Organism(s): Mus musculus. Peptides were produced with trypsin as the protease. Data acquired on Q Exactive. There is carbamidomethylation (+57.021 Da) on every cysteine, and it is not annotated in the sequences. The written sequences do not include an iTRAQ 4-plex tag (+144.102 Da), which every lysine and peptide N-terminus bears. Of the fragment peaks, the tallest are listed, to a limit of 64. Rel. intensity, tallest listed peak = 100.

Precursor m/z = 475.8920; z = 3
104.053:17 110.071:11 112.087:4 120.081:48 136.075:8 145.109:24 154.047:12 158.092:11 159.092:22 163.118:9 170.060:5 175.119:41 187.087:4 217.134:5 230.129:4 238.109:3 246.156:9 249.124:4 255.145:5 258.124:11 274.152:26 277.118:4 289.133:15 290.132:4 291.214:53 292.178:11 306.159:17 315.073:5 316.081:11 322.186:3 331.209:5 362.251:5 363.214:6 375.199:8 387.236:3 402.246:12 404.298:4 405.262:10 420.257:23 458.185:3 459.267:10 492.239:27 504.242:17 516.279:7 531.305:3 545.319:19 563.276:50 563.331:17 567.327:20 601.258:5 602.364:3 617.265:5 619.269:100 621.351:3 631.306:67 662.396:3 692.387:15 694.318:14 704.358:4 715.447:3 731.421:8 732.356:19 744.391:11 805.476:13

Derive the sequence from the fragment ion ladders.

Precursor m/z 475.8920 at 3+ works out to 1424.654 Da neutral mass.

For the y series, read from the C-terminus and start from water plus a proton (19.018):
y1 175.119: +156.101 = R
y2 306.159: +131.040 = M
y3 492.239: +186.080 = W
y4 563.276: +71.037 = A
y5 694.318: +131.042 = M
Between the last y ion and the whole peptide (MH+): 731.34 = a gap that this step does not resolve

b series, N-terminal residue first, counted from a proton (1.007):
b1 274.152: +273.145 = E with the terminal +144.10
b2 375.199: +101.047 = T
b3 504.242: +129.043 = E
b4 619.269: +115.027 = D
b5 732.356: +113.087 = L/I

Matched to ETEDLMAWMR, 1424.655 Da calc. The ladders do not distinguish L from I.

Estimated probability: 99%
What each peak is:
mz,ion
104.053,immonium M
112.087,immonium R-NH3
145.109,tag ion
158.092,y1-NH3
159.092,immonium W
175.119,y1
230.129,AW-CO internal
238.109,y3-NH3²⁺
246.156,a1
258.124,AW internal
274.152,b1
289.133,y2-NH3
306.159,y2
375.199,b2
492.239,y3
504.242,b3
563.276,y4
601.258,b4-H2O
619.269,b4
694.318,y5
704.358,a5
732.356,b5